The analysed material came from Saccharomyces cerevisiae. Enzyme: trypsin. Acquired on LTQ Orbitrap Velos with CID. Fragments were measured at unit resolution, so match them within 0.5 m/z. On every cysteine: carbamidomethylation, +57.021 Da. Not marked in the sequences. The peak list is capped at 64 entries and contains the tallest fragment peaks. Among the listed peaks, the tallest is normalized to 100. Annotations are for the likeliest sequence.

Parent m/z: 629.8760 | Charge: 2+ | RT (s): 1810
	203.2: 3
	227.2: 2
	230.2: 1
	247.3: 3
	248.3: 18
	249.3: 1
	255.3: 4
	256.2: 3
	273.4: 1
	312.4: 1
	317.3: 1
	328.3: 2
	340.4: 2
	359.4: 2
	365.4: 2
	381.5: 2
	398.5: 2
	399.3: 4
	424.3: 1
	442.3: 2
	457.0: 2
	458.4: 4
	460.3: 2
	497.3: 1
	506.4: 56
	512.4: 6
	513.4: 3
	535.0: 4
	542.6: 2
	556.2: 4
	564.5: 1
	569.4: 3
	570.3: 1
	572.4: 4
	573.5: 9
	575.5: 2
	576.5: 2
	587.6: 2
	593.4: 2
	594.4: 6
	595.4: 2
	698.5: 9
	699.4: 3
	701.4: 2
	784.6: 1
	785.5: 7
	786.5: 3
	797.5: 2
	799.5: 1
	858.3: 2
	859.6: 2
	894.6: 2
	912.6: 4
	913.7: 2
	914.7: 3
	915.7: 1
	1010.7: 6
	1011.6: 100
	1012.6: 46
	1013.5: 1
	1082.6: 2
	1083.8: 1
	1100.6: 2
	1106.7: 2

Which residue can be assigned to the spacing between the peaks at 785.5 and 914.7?
Between the peaks lies a gap of 129.2, matching glutamate (E), for which the residue mass is 129.0.

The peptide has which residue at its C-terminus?
Lysine (K).

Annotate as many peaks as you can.
b2 = 248.3, y8++ = 506.4, y9++ = 573.5, y6 = 785.5, y6 isotope = 786.5, y7 = 914.7, y7 isotope = 915.7, y8 = 1011.6, y8 isotope = 1012.6

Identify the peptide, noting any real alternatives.
LK(+6.02)PEYQEVIK(+6.02)
Estimated probability: 0.99

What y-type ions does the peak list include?
y6, y7, y8 and y9.

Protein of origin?
Squalene synthase ERG9 (ERG9, P29704), residues 136 to 145.

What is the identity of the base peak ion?
m/z 1011.6 = y8; the last 8 residues (PEYQEVIK), charge 1+.